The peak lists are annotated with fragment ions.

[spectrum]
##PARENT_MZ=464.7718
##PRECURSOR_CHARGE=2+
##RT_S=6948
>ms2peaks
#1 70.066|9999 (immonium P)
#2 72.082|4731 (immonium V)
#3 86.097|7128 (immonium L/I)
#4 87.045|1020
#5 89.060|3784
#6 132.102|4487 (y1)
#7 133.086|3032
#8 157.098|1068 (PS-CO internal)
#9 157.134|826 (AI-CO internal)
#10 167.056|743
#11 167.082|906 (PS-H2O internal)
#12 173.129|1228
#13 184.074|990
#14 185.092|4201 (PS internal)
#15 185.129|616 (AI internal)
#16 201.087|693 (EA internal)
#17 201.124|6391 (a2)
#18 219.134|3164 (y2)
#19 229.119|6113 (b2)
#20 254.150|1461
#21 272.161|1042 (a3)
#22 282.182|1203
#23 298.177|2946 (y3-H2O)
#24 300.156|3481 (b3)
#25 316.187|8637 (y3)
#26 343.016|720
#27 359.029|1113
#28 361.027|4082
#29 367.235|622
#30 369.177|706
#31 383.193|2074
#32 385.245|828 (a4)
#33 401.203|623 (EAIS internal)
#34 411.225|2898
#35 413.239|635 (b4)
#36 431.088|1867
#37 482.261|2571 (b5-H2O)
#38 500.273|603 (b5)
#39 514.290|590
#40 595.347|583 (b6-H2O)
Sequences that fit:
* VEAISLPSL 99%
Chemical formula: C42H73N9O14
Calculated mass: 927.5277 Da
Error: +1.5 ppm
Explained intensity: 72%
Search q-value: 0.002
Protein's organism: Homo sapiens
Measured neutral mass: 927.529 Da
Order not fixed by the main ion series: V1-E2

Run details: Organism: Homo sapiens. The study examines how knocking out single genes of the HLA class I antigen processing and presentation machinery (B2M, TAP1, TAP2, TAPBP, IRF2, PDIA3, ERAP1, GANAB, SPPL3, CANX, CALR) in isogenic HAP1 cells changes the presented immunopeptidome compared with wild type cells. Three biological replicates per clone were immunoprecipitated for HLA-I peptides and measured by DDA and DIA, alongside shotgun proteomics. Recorded for this sample: strain: HAP1; material: cultured cells; extract: HLA class I immunopeptides (W6/32 immunoprecipitation). Protease treatment was omitted before the peptides were measured. Precursors were fragmented using HCD; instrument: Q Exactive HF.